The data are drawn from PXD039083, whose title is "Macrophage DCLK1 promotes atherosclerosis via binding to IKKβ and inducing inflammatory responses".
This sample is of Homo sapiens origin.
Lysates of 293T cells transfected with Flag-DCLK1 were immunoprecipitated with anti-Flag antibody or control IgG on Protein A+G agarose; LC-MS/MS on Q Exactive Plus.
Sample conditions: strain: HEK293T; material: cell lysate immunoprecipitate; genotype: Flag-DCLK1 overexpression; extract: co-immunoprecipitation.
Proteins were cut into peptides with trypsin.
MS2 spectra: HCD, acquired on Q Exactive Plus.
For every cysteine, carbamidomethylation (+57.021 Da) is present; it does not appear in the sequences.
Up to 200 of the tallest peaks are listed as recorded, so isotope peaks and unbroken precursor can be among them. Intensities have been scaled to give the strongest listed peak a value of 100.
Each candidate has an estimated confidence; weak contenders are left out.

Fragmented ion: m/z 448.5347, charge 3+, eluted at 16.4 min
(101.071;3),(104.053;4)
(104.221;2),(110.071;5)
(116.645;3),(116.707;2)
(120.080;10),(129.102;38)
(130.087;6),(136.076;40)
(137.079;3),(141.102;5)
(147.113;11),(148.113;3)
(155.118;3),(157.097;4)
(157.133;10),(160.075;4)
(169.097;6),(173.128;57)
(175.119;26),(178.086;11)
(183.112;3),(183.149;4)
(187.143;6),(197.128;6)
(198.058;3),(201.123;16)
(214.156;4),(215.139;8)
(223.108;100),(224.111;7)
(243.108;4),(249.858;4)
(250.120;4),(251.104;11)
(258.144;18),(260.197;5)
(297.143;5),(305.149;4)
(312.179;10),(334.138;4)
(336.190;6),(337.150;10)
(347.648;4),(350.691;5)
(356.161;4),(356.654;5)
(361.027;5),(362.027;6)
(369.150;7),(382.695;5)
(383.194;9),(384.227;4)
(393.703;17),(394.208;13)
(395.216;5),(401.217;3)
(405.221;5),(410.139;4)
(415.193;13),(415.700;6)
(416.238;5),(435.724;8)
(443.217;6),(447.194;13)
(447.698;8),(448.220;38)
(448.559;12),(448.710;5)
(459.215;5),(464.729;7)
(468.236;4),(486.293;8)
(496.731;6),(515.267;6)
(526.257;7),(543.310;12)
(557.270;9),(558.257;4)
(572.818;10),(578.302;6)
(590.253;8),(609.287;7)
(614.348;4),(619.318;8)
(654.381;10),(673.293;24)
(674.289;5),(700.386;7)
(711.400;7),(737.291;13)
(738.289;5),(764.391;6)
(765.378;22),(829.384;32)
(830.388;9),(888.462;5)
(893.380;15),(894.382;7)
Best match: SYTVGVM[+15.9949]MM[+15.9949]HR
Certainty: possible, 60%
Other contenders: SYTVGVM[+15.9949]M[+15.9949]MHR (unlikely, 30%)
The fragments leave the site open.
Protein: Serpin H1 (SERPINH1, P50454) | Residues: 229-239 | Precursor neutral mass: 1342.582 Da
Peak labels (first sequence):
- a_2, 223.11
- imm. Y, 136.08
- y_7-CH4SO, 829.38
- y_1, 175.12
- y_5-CH4SO, 673.29
- int(TVG), 258.14
- y_7, 893.38
- y_5, 737.29
- b_2, 251.10
- y_5-CH4SO^2+, 337.15
- y_2, 312.18
- y_7-CH4SO isotope, 830.39
- y_4, 590.25
- y_4-CH4SO, 526.26
- y_8-CH4SO^2+, 464.73
- y_5^2+, 369.15
- y_7 isotope, 894.38
- a_2 isotope, 224.11
- y_8^2+, 496.73
- y_3-CH4SO, 395.22
- y_5 isotope, 738.29
- y_3, 459.22
- imm. H, 110.07
- b_3-H2O, 334.14
- imm. M, 104.05
- imm. Y isotope, 137.08